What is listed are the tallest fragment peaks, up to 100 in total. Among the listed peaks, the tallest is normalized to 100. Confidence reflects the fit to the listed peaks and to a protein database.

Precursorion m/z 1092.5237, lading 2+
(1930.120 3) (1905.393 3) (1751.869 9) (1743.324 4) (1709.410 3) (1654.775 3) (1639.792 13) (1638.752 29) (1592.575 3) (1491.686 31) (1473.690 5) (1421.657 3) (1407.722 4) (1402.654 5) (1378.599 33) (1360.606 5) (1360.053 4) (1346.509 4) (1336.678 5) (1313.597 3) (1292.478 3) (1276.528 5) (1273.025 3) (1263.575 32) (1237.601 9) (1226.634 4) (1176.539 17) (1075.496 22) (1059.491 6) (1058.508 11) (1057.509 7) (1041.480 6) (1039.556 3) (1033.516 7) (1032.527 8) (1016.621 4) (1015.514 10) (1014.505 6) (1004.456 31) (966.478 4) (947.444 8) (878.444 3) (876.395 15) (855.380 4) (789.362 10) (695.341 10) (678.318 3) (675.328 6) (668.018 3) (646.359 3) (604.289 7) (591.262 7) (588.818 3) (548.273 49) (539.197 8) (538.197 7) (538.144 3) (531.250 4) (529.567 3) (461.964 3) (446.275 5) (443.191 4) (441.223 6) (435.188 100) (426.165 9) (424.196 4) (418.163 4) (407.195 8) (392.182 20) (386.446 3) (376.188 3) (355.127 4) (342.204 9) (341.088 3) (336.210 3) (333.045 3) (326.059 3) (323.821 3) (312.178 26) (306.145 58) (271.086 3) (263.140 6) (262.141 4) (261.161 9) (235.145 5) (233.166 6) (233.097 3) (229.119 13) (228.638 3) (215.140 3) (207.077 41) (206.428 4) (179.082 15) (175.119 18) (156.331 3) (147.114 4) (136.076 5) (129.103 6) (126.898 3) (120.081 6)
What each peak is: y1 (175.119), y2 (312.178), y3 (441.223), y4 (604.289), y5 (675.328), y7 (789.362), y8 (876.395), y9 (947.444), y10 (1004.456), y11 (1075.496), y12 (1176.539), y13 (1263.575), b11 (1237.601), y3-NH3 (424.196), y14-NH3 (1360.606), y15-NH3 (1473.690), b15-H2O (1491.686), VEL internal (342.204), Imm-F (120.081), Imm-Y (136.076)
Top candidate: (ac)-YVELFLNSTAGASGGAYEHR
How sure: 0.99
Monoisotopic mass: 2183.0283 Da
Error: +2.1 ppm
Explained intensity: 28%
Source protein: Heterogeneous nuclear ribonucleoprotein H (HNRNPH1, P31943)
Position in protein: 356-375
Organism: Homo sapiens
Neutral mass: 2183.033 Da
Order not shown by the fragments: Y1-N7

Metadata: The sample was obtained from Homo sapiens. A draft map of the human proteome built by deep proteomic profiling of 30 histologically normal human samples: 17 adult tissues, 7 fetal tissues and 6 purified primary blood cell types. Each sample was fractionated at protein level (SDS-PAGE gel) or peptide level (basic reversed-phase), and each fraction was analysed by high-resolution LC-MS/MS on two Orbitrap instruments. Sample conditions: clinical group: histologically normal; time: adult; material: monocytes; extract: basic reversed-phase peptide fractionation; method: basic reversed-phase fractionation, LTQ Orbitrap Elite; fraction: 23. Proteolysis: trypsin. Which fragmentation method? HCD.